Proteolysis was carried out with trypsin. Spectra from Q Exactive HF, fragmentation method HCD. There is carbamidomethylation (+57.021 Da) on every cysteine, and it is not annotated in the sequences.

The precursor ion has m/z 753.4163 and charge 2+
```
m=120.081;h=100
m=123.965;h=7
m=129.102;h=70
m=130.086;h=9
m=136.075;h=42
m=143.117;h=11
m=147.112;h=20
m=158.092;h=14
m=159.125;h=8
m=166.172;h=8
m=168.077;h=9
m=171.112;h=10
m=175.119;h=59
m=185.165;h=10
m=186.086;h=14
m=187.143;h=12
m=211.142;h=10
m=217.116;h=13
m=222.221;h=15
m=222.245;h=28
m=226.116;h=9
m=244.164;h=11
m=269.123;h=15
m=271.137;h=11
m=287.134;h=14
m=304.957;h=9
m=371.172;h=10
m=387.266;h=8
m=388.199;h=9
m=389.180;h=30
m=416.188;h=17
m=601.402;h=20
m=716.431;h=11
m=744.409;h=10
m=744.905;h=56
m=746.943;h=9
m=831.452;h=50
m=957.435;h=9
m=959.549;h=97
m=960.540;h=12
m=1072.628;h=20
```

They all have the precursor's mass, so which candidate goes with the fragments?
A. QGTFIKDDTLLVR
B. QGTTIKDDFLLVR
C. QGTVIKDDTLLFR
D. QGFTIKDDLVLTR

A = QGTFIKDDTLLVR.

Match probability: 0.99
Ions assigned: 175.119 y1, 387.266 y3, 601.402 y5, 716.431 y6, 831.452 y7, 959.549 y8, 1072.628 y9, 186.086 b2, 287.134 b3, 168.077 b2-H2O, 269.123 b3-H2O, 416.188 b4-H2O, 158.092 a2, 744.409 precursor-H2O++, 744.905 precursor-NH3++, 120.081 immonium F